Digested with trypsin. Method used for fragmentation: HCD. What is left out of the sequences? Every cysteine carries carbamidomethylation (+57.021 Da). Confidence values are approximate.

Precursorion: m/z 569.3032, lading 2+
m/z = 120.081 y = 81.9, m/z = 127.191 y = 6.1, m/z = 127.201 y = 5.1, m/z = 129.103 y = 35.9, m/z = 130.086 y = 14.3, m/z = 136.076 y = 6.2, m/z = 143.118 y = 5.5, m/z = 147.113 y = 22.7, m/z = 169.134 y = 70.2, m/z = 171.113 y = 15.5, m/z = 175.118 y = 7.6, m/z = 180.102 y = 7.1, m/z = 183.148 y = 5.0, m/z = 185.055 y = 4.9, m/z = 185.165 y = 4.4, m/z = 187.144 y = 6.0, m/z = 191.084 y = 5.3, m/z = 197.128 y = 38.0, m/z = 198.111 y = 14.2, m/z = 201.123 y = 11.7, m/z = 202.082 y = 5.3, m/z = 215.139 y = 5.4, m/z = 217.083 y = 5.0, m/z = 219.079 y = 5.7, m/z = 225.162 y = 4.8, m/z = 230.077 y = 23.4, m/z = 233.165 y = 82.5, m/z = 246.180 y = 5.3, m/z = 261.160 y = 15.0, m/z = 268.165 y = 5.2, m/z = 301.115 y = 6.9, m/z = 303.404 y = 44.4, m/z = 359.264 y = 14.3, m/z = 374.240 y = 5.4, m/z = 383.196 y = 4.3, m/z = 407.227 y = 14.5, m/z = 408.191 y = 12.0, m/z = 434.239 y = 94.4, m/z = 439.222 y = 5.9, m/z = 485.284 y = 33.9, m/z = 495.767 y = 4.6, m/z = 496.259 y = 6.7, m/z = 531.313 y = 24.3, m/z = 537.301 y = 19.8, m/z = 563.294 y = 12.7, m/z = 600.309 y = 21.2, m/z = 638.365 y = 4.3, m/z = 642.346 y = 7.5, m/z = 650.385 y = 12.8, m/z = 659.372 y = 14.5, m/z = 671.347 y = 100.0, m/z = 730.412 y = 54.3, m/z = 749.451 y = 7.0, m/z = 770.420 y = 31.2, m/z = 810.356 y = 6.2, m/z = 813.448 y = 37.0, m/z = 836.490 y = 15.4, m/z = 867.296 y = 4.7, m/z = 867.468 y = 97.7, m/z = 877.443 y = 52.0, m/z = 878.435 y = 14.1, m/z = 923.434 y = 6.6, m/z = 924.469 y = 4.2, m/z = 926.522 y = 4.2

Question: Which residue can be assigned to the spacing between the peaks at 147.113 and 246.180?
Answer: A gap of 99.067 fits valine (V), residue mass 99.068.

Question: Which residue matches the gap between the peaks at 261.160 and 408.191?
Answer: The peaks are 147.031 apart, matching methionine (M) with oxidation with residue mass 147.035.

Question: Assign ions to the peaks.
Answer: 147.11: y1 | 246.18: y2 | 359.26: y3 | 531.31: y5 | 659.37: y6 | 730.41: y7 | 877.44: y8 | 439.22: y8++ | 495.77: y9++ | 261.16: b2 | 408.19: b3 | 129.10: y1-H2O | 130.09: y1-NH3 | 642.35: y6-NH3 | 813.45: y8-CH4SO | 407.23: y8-CH4SO++ | 600.31: b6-CH4SO | 233.17: a2 | 537.30: parent-CH4SO++ | 301.12: internal QGD | 120.08: F immonium

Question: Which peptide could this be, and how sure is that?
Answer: FLM[Oxidation]AQGDLVK
Probability: 99%

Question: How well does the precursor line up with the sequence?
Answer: Since the calculated m/z is 569.3023, the error works out to +1.6 ppm.